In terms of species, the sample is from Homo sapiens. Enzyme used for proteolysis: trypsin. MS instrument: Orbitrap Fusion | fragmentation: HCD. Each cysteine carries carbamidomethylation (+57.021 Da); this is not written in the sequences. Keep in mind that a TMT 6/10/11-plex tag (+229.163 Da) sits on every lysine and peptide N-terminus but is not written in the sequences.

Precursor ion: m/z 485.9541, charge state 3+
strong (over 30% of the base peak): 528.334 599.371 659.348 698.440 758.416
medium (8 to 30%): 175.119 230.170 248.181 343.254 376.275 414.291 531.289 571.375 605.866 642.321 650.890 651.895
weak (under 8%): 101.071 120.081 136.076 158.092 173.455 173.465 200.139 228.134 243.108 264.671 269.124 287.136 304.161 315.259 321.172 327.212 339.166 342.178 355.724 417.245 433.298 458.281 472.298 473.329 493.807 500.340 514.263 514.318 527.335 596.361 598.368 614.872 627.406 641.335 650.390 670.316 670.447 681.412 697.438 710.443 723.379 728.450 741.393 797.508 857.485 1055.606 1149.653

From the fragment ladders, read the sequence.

The 3+ precursor at m/z 485.9541 corresponds to a neutral mass of 1454.840 Da.

y series, reading in from the C-terminus, initial value water plus a proton (19.018):
y1 175.119: +156.101 = R
y2 304.161: +129.042 = E
y3 417.245: +113.084 = L/I
y4 531.289: +114.044 = N
y5 659.348: +128.059 = Q
y6 758.416: +99.068 = V
y7 857.485: +99.069 = V
Whole peptide (MH+) minus the last y ion: 598.36 = a gap that this step does not resolve

b-ion ladder, read starting at the N-terminus, from a single proton (1.007):
b1 343.254: +342.247 = L/I with the terminal +229.16
b2 414.291: +71.037 = A
b3 528.334: +114.043 = N
b4 599.371: +71.037 = A
b5 698.440: +99.069 = V
b6 797.508: +99.068 = V

The spectrum is assigned to IANAVVQNLER, calculated mass 1454.841 Da. Telling L from I takes more than these masses.

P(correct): 99%
Labelled peaks: Q immonium at 101.071 | y1-NH3+ at 158.092 | y1+ at 175.119 | VQ-CO internal at 200.139 | VQ internal at 228.134 | cleaved tag at 230.170 | QN internal at 243.108 | y2-NH3+ at 287.136 | y2+ at 304.161 | a1+ at 315.259 | y5-H2O++ at 321.172 | VQN internal at 342.178 | b1+ at 343.254 | b2+ at 414.291 | y3+ at 417.245 | a3+ at 500.340 | y4-NH3+ at 514.263 | b3+ at 528.334 | y4+ at 531.289 | a4+ at 571.375 | b4+ at 599.371 | y5-H2O+ at 641.335 | y5-NH3+ at 642.321 | y5+ at 659.348 | a5+ at 670.447 | b5-NH3+ at 681.412 | b5+ at 698.440 | y6-NH3+ at 741.393 | y6+ at 758.416 | b6+ at 797.508 | y7+ at 857.485